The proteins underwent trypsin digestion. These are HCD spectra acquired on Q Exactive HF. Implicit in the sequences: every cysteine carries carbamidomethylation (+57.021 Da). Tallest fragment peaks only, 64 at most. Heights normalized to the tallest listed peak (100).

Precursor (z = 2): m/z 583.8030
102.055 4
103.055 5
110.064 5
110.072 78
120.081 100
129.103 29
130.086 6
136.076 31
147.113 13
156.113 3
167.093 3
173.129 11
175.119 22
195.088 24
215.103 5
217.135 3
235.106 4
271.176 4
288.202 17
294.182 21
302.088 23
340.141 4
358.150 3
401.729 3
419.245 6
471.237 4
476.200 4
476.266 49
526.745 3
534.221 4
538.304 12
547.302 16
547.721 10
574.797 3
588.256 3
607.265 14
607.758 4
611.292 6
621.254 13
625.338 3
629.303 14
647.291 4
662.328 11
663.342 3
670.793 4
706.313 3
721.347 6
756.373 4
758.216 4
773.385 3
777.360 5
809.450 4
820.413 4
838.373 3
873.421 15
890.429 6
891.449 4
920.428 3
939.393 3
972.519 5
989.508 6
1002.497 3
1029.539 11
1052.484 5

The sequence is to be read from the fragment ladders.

The precursor at m/z 583.8030, charge 2+, has a neutral mass of 1165.591 Da.

Starting from water plus a proton (19.018), the y series reads from the C-terminus:
y1 147.113: +128.095 = K
y2 294.182: +147.069 = F
y4 538.304: +244.122 = maybe F + P, or L/I + M; order not shown
y5 625.338: +87.034 = S
y7 809.450: +184.112 = maybe A + L/I; order not shown
y8 972.519: +163.069 = Y
y9 1029.539: +57.020 = G
The last y ion falls 137.06 short of MH+, which corresponds to H

b ions, from the N-terminus, starting at a proton (1.007):
b2 195.088: +194.081 = maybe G + H; order not shown
b3 358.150: +163.062 = Y
b4 471.237: +113.087 = L/I
b6 629.303: +158.066 = maybe A + S, or G + T; order not shown
b8 873.421: +244.118 = maybe F + P, or L/I + M; order not shown
Mass difference, last b ion to MH+ minus H2O: 275.17 = maybe F + K; order not shown

Given the precursor mass, the b ion at 471.237 and the y ion at 625.338 break bonds that are 71.03 apart: A

Sequence with mass gaps: HGYLAS[244.118]FK. Mass does not tell L from I, so L stands for either.

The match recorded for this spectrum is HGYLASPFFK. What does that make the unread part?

244.118: PF, 244.121 by calculation
Calculated mass 1165.592 Da; observed 1165.591 Da.

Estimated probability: 99%
Peak annotations:
mz,ion
147.113,y1
294.182,y2
538.304,y4
625.338,y5
809.450,y7
972.519,y8
1029.539,y9
195.088,b2
358.150,b3
471.237,b4
629.303,b6
873.421,b8
129.103,y1-H2O
130.086,y1-NH3
340.141,b3-H2O
611.292,b6-H2O
1002.497,b9-H2O
167.093,a2
574.797,p-H2O 2+
110.072,imm(H)
120.081,imm(F)
136.076,imm(Y)